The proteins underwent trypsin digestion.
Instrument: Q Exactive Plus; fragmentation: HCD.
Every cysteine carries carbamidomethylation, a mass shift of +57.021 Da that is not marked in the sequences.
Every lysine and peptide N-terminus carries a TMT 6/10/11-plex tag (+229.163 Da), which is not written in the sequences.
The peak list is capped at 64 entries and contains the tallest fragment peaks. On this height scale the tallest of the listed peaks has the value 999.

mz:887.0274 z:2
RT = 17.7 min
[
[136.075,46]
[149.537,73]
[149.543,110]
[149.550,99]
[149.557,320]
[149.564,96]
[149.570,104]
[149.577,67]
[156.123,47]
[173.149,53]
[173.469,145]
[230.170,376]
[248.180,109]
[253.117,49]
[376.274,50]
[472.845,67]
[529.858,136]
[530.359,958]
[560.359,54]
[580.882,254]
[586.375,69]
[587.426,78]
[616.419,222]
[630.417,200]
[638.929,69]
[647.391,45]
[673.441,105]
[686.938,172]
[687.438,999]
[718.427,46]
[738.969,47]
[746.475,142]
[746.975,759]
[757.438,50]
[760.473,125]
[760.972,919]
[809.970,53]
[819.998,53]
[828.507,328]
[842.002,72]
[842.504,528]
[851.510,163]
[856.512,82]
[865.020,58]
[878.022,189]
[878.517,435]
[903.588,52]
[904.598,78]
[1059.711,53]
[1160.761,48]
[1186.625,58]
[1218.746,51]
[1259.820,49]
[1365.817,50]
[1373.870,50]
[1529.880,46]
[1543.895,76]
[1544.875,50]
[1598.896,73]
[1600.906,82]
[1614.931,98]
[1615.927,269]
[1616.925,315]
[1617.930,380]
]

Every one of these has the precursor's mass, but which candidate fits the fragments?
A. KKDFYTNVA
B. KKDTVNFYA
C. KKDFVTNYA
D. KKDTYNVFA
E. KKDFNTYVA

B, sequence KKDTVNFYA. A count of matched b and y ions gives 4 for A, 12 for B, 6 for C, 6 for D and 4 for E.

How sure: strong, 95%
Fragment ions: 253.117 [y2], 1186.625 [y8], 587.426 [b1], 1059.711 [b3], 1160.761 [b4], 580.882 [b4++], 1259.820 [b5], 630.417 [b5++], 1373.870 [b6], 687.438 [b6++], 760.972 [b7++], 842.504 [b8++], 878.022 [precursor-H2O++], 878.517 [precursor-NH3++], 136.075 [imm Y], 230.170 [whole tag]
Probable second peptide in the scan: VAGAATGVVVASPSK [z=2] - 376.274 [y1], 560.359 [y3], 647.391 [y4], 718.427 [y5], 757.438 [b7], 856.512 [b8]